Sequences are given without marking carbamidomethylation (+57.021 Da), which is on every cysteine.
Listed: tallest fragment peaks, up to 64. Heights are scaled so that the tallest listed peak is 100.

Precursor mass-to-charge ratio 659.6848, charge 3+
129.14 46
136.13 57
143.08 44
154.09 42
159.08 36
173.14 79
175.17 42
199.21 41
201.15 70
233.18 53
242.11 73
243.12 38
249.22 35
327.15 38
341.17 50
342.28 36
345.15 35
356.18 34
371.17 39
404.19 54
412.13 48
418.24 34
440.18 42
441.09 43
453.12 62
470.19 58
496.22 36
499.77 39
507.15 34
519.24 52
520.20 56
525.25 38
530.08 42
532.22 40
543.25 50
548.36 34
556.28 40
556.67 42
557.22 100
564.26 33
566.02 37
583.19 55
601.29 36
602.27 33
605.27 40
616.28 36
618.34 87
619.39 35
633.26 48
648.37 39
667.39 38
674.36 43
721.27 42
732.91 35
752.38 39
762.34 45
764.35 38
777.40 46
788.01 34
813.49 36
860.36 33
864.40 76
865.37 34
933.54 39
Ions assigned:
m/z 418.24: y4
m/z 618.34: y6 +SL
m/z 860.36: y8 +LE
m/z 345.15: b3 +TKD
m/z 648.37: b6 +SES
m/z 619.39: y6 13C
Peptide call: TKDSESLIQDLESLTGLK
Estimated confidence: 0.90
PTMs: none; Monoisotopic mass: 1976.0314 Da; Intensity explained: 9%; Bonds covered: 5 of 17; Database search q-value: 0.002; Organism: Trichodesmium erythraeum; Order not fixed by the main ion series: T1-D3, S4-S6, L7-D10, L11-E12, S13-L14, T15-K18

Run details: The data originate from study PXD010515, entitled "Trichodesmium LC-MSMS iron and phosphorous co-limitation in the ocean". The sample originates from Trichodesmium erythraeum IMS101. Recorded for this sample: strain: IMS101. Proteins were subjected to digestion with trypsin. Recorded on Orbitrap Fusion. The fragment scans are low resolution (about ±0.5 m/z).